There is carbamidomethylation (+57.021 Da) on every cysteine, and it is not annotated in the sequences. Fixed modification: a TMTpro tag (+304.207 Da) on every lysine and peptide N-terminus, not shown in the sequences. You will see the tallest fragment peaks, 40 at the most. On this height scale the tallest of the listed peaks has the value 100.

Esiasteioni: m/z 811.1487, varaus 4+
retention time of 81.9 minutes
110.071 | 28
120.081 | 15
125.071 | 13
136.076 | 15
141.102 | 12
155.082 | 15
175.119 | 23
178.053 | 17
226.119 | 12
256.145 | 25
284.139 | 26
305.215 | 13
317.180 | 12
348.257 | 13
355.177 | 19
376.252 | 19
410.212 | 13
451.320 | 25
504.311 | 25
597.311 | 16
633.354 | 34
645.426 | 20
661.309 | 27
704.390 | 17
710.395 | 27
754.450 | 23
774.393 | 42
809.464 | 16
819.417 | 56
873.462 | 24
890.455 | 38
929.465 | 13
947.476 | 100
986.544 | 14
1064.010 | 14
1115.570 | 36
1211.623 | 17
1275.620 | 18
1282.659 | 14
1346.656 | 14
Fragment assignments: 947.476 (b7), 819.417 (b5), 774.393 (y6), 890.455 (b6), 1115.570 (b9), 633.354 (b3), 110.071 (immonium H), 661.309 (y5), 710.395 (y6-CH4SO), 284.139 (int. PW), 504.311 (b2), 256.145 (int. PW-CO), 873.462 (y7), 175.119 (y1), 355.177 (int. APW), 376.252 (b1), 1275.620 (y10), 704.390 (b4), 1211.623 (y10-CH4SO), 597.311 (y5-CH4SO), 809.464 (y7-CH4SO), 155.082 (int. GP), 1346.656 (y11), 986.544 (y8), 1282.659 (y11-CH4SO), 1064.010 (y19²⁺), 348.257 (a1), 929.465 (b7-H2O), 305.215 (tag ion), 226.119 (int. AGP)
Shortlist:
1. AQEADAGPAPWASGPNAACELVLTTM(ox)HR (secure)
Formula: C132[13C]7H218N38[15N]2O45S2 | Explained intensity: 82% | Bond coverage: 15 of 27 | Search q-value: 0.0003 | Precursor neutral mass: 3240.566 Da

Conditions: Species in the dataset: Acyrthosiphon pisum and Mus musculus. Sample details: material: tissue membrane protein fraction (pooled TMT mix of six tissues); tmt channels: kidney, heart, brain, liver, brown adipose tissue, white adipose tissue (2 replicates each), tissue mixture; extract: SDC-ACE enriched de-palmitoylated peptides; method: TMTpro labelling, high pH RP fractionation, Orbitrap Exploris 480, HCD; fraction: high pH fraction 05. The digest was prepared with trypsin. Spectra were acquired by HCD fragmentation.